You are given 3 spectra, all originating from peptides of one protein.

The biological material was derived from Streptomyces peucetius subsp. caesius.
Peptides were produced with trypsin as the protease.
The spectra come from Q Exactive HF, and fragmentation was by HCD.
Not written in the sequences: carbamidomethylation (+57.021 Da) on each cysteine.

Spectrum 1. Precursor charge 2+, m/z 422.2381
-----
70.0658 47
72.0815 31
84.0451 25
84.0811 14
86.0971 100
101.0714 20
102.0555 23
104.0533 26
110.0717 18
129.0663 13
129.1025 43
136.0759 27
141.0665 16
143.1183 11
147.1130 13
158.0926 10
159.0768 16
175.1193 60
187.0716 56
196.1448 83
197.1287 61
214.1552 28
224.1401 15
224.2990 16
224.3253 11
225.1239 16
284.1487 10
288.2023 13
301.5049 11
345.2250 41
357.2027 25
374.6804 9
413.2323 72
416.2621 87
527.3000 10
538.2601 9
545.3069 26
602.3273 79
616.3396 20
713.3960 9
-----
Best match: QLGEAGLR - confident, 99%
Assignments: {"175.1193": "y1", "288.2023": "y2", "345.2250": "y3", "416.2621": "y4", "545.3069": "y5", "602.3273": "y6", "158.0926": "y1-NH3", "527.3000": "y5-H2O", "224.1401": "b2-H2O", "225.1239": "b2-NH3", "538.2601": "b6-H2O", "101.0714": "a1", "214.1552": "a2", "413.2323": "precursor-H2O 2+", "129.0663": "int. AG", "159.0768": "int. GE-CO", "187.0716": "int. GE", "84.0451": "E-H2O immonium", "86.0971": "L/I immonium", "102.0555": "E immonium"}

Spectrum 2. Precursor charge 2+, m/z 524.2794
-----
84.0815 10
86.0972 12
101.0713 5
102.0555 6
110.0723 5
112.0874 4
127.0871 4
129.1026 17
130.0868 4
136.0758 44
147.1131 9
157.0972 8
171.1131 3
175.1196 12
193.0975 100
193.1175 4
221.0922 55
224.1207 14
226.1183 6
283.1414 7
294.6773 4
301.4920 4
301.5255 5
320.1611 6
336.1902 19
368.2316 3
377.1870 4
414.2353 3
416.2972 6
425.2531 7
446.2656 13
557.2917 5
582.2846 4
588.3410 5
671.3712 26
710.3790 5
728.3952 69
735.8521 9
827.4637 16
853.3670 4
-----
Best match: GYVGPQGLEK - confident, 99%
Assignments: {"147.1131": "y1", "446.2656": "y4", "671.3712": "y6", "336.1902": "y6 2+", "728.3952": "y7", "827.4637": "y8", "414.2353": "y8 2+", "221.0922": "b2", "320.1611": "b3", "377.1870": "b4", "129.1026": "y1-H2O", "130.0868": "y1-NH3", "557.2917": "y5-NH3", "710.3790": "y7-H2O", "193.0975": "a2", "157.0972": "int. VG", "171.1131": "int. GL", "226.1183": "int. PQ", "283.1414": "int. GPQ", "84.0815": "K-NH3 immonium", "86.0972": "L/I immonium", "101.0713": "Q immonium", "102.0555": "E immonium", "136.0758": "Y immonium"}

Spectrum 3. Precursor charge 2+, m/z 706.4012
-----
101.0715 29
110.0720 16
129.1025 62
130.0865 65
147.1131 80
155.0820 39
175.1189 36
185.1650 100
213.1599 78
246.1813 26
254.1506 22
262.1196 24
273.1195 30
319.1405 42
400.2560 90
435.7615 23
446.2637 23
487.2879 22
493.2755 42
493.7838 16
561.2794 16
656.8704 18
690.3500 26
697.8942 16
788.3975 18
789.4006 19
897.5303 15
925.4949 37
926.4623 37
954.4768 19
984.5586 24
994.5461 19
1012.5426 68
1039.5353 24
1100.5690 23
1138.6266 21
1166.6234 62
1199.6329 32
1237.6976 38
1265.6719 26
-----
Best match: VLVDDRAGVSPGVK - confident, 99%
Assignments: {"147.1131": "y1", "246.1813": "y2", "400.2560": "y4", "487.2879": "y5", "435.7615": "y9 2+", "493.2755": "y10 2+", "1100.5690": "y11", "1199.6329": "y12", "656.8704": "y13 2+", "213.1599": "b2", "1012.5426": "b10", "1166.6234": "b12", "129.1025": "y1-H2O", "130.0865": "y1-NH3", "185.1650": "a2", "1138.6266": "a12", "155.0820": "int. PG", "254.1506": "int. PGV"}

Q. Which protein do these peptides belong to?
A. Proline--tRNA ligase (proS, A0ABY6IFW4).

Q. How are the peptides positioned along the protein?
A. GYVGPQGLEK (334-343), QLGEAGLR (495-502), VLVDDRAGVSPGVK (503-516).

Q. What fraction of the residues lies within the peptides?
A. Of the 564 residues in the protein, the peptides cover 32, or 6%.